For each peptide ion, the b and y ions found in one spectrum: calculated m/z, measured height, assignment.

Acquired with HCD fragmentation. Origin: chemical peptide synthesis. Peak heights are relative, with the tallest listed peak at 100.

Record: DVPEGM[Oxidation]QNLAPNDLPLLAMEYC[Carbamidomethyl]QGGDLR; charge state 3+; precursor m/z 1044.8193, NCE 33
- 175.119 (rel. 75.7) [y1]
- 288.203 (rel. 100.0) [y2]
- 312.155 (rel. 22.0) [b3]
- 517.273 (rel. 45.6) [y5]
- 645.331 (rel. 14.1) [y6]
- 1168.530 (rel. 16.8) [b11]

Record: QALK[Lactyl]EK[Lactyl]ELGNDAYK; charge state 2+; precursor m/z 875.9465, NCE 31
- 147.113 (rel. 43.1) [y1]
- 200.103 (rel. 71.4) [b2]
- 310.176 (rel. 48.0) [y2]
- 313.187 (rel. 100.0) [b3]
- 381.213 (rel. 35.6) [y3]
- 496.240 (rel. 21.8) [y4]
- 513.303 (rel. 14.1) [b4]
- 542.798 (rel. 0.2) [b8^2]
- 555.277 (rel. 3.4) [y9^2]
- 571.309 (rel. 3.1) [b9^2]
- 610.283 (rel. 16.7) [y5]
- 619.799 (rel. 0.9) [y10^2]
- 628.330 (rel. 1.1) [b10^2]
- 642.346 (rel. 10.5) [b5]
- 667.305 (rel. 94.8) [y6]
- 685.844 (rel. 0.6) [b11^2]
- 719.857 (rel. 14.7) [y11^2]
- 721.362 (rel. 1.3) [b12^2]
- 776.399 (rel. 2.8) [y12^2]
- 780.389 (rel. 63.7) [y7]
- 802.894 (rel. 1.2) [b13^2]
- 842.462 (rel. 1.7) [b6]
- 909.431 (rel. 62.7) [y8]
- 971.504 (rel. 4.0) [b7]
- 1084.589 (rel. 3.0) [b8]
- 1109.547 (rel. 66.2) [y9]
- 1141.610 (rel. 0.8) [b9]
- 1238.590 (rel. 79.4) [y10]
- 1255.653 (rel. 0.4) [b10]
- 1370.680 (rel. 0.5) [b11]
- 1438.706 (rel. 29.4) [y11]
- 1551.790 (rel. 13.9) [y12]
- 1604.780 (rel. 1.0) [b13]
- 1622.827 (rel. 2.3) [y13]

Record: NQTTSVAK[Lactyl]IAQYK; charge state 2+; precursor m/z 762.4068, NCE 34
- 147.113 (rel. 57.7) [y1]
- 243.109 (rel. 100.0) [b2]
- 310.176 (rel. 41.8) [y2]
- 344.156 (rel. 18.4) [b3]
- 438.235 (rel. 13.7) [y3]
- 509.272 (rel. 57.8) [y4]
- 622.356 (rel. 44.1) [y5]
- 822.472 (rel. 31.1) [y6]
- 893.509 (rel. 97.5) [y7]
- 992.578 (rel. 13.3) [y8]
- 1079.609 (rel. 48.6) [y9]
- 1180.657 (rel. 54.6) [y10]
- 1281.705 (rel. 56.4) [y11]

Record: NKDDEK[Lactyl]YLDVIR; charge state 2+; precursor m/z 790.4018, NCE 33
- 175.119 (rel. 51.8) [y1]
- 243.145 (rel. 19.1) [b2]
- 288.203 (rel. 14.7) [y2]
- 358.172 (rel. 18.6) [b3]
- 387.271 (rel. 46.6) [y3]
- 473.199 (rel. 8.6) [b4]
- 502.298 (rel. 24.4) [y4]
- 615.382 (rel. 24.0) [y5]
- 733.380 (rel. 21.8) [y11^2]
- 778.446 (rel. 54.4) [y6]
- 978.562 (rel. 41.8) [y7]
- 1107.604 (rel. 34.9) [y8]
- 1193.532 (rel. 7.6) [b9]
- 1222.631 (rel. 54.8) [y9]
- 1337.658 (rel. 100.0) [y10]

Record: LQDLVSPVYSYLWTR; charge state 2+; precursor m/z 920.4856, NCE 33
- 175.119 (rel. 6.3) [y1]
- 242.150 (rel. 21.3) [b2]
- 276.167 (rel. 3.4) [y2]
- 357.177 (rel. 65.9) [b3]
- 462.246 (rel. 5.0) [y3]
- 470.261 (rel. 9.3) [b4]
- 569.329 (rel. 1.2) [b5]
- 575.330 (rel. 3.7) [y4]
- 738.393 (rel. 3.2) [y5]
- 825.425 (rel. 6.4) [y6]
- 988.489 (rel. 12.2) [y7]
- 1087.557 (rel. 3.4) [y8]
- 1184.610 (rel. 71.6) [y9]
- 1271.642 (rel. 100.0) [y10]
- 1370.710 (rel. 36.7) [y11]
- 1483.794 (rel. 9.4) [y12]
- 1598.821 (rel. 18.9) [y13]

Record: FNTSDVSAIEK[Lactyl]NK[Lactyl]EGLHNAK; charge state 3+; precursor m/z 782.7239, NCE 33
- 147.113 (rel. 33.5) [y1]
- 218.150 (rel. 17.7) [y2]
- 262.119 (rel. 100.0) [b2]
- 332.193 (rel. 52.0) [y3]
- 363.166 (rel. 19.5) [b3]
- 469.252 (rel. 62.3) [y4]
- 541.783 (rel. 6.9) [y9^2]
- 582.336 (rel. 7.5) [y5]
- 639.357 (rel. 72.9) [y6]
- 641.841 (rel. 11.2) [y10^2]
- 706.362 (rel. 14.6) [y11^2]
- 762.904 (rel. 15.7) [y12^2]
- 768.400 (rel. 59.5) [y7]
- 798.423 (rel. 16.9) [y13^2]
- 841.939 (rel. 43.0) [y14^2]
- 891.473 (rel. 29.3) [y15^2]
- 948.987 (rel. 6.2) [y16^2]
- 968.516 (rel. 39.7) [y8]
- 992.503 (rel. 15.5) [y17^2]
- 1043.027 (rel. 9.3) [y18^2]
- 1082.559 (rel. 80.1) [y9]
- 1100.529 (rel. 7.0) [b19^2]
- 1282.675 (rel. 56.2) [y10]
- 1411.718 (rel. 93.8) [y11]
- 1524.802 (rel. 26.4) [y12]
- 1595.839 (rel. 17.9) [y13]
- 1682.871 (rel. 21.3) [y14]

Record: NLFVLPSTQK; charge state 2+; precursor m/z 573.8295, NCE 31
- 147.113 (rel. 27.8) [y1]
- 228.134 (rel. 66.1) [b2]
- 275.171 (rel. 5.4) [y2]
- 280.656 (rel. 1.0) [y5^2]
- 337.198 (rel. 0.3) [y6^2]
- 375.203 (rel. 64.3) [b3]
- 463.251 (rel. 4.6) [y4]
- 474.271 (rel. 10.9) [b4]
- 560.304 (rel. 100.0) [y5]
- 587.355 (rel. 3.5) [b5]
- 673.388 (rel. 49.8) [y6]
- 772.456 (rel. 44.4) [y7]
- 872.488 (rel. 0.5) [b8]
- 919.525 (rel. 60.6) [y8]
- 1000.546 (rel. 1.1) [b9]

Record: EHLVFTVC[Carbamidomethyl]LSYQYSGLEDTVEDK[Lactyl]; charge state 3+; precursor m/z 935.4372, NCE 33
- 110.071 (rel. 20.7) [y1^2]
- 219.134 (rel. 100.0) [y1]
- 240.134 (rel. 9.2) [b4^2]
- 267.109 (rel. 19.7) [b2]
- 380.193 (rel. 19.5) [b3]
- 626.330 (rel. 16.7) [b5]
- 853.376 (rel. 9.0) [y14^2]
- 1327.590 (rel. 19.2) [y11]

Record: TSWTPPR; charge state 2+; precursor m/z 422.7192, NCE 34
- 175.119 (rel. 68.6) [y1]
- 189.087 (rel. 17.1) [b2]
- 272.172 (rel. 12.0) [y2]
- 369.224 (rel. 100.0) [y3]
- 470.272 (rel. 79.8) [y4]
- 656.352 (rel. 50.9) [y5]
- 743.383 (rel. 10.8) [y6]